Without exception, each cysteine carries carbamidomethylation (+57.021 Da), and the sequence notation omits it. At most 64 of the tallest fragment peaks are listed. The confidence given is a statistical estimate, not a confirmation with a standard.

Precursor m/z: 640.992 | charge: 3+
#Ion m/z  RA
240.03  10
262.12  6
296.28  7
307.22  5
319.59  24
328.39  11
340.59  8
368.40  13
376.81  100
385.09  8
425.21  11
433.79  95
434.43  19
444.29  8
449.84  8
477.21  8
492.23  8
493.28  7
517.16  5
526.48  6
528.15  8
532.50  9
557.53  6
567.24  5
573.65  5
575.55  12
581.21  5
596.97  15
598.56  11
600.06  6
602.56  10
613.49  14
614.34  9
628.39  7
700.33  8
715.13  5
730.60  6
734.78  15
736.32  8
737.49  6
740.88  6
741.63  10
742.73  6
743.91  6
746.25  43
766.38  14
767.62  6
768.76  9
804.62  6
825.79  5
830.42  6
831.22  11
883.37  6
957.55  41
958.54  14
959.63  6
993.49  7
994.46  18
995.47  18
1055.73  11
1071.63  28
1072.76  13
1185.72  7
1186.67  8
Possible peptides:
  RRPLNN[Deamidated]NSEIALS[Phospho]LSR | 35%
  RRPLN[Deamidated]NNSEIALS[Phospho]LSR | 35%
  RRPLNN[Deamidated]NSEIALSLS[Phospho]R | 10%
  RRPLNNN[Deamidated]SEIALS[Phospho]LSR | 10%
The peaks do not settle the modification site.
Taxon: Homo sapiens
Interpreted peaks for the first candidate: 262.12 [y2]; 328.39 [y5^2]; 1055.73 [y9]; 376.81 [b6^2]; 433.79 [b7^2]; 477.21 [b8^2]; 598.56 [b10^2]; 830.42 [b14^2]; 444.29 [y4-H3PO4]; 557.53 [y5-H3PO4]; 628.39 [y6-H3PO4]; 741.63 [y7-H3PO4]; 957.55 [y9-H3PO4]; 1071.63 [y10-H3PO4]; 1186.67 [y11-H3PO4]; 296.28 [b2-NH3]; 742.73 [y7-H3PO4 isotope]; 958.54 [y9-H3PO4 isotope]; 1072.76 [y10-H3PO4 isotope]

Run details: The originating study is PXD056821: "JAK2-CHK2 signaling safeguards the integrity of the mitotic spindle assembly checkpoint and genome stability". The sample was obtained from Homo sapiens. Spectra were acquired on LTQ Orbitrap Elite. MS2 resolution: low (0.5 m/z tolerance).